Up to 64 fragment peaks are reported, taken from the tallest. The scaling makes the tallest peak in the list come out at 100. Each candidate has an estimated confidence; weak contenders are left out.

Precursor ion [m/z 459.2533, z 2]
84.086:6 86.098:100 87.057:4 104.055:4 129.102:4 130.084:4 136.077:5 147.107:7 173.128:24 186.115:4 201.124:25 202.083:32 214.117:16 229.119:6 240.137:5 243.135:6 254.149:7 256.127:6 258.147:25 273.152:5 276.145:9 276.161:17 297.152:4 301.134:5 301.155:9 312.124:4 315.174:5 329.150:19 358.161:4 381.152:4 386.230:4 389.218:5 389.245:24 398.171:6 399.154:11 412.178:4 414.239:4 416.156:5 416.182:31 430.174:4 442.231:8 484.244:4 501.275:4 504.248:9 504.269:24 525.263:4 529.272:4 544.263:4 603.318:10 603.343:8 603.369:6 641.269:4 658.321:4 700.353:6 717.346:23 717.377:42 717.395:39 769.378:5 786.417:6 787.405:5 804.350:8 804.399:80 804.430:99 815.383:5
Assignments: imm L/I at 86.098, imm N at 87.057, y1-H2O at 129.102, y1-NH3 at 130.084, a2 at 173.128, b2 at 201.124, int(SN) at 202.083, int(NV) at 214.117, int(DI) at 229.119, int(IE) at 243.135, y2-H2O at 258.147, y2 at 276.161, b3-H2O at 297.152, int(SNV) at 301.155, b3 at 315.174, int(NVD) at 329.150, int(DIE) at 358.161, y3 at 389.245, b4 at 414.239, int(SNVD) at 416.182, int(NVDI) at 442.231, a5 at 501.275, y4 at 504.269, b5 at 529.272, y5 at 603.343, y6-NH3 at 700.353, y6 at 717.377, y7-H2O at 786.417, y7-NH3 at 787.405, y7 at 804.399
What it could be: {"ISNVDIEK": 0.99}
Modified residues: none | Precursor error: +6.0 ppm | Share of listed intensity explained: 62% | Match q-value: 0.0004 | Measured neutral mass: 916.492 Da | Residues the ladder does not order: E7-K8

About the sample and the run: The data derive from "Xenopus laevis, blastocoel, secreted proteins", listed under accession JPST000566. The sample analysed here came from Xenopus laevis. For digestion, trypsin was used.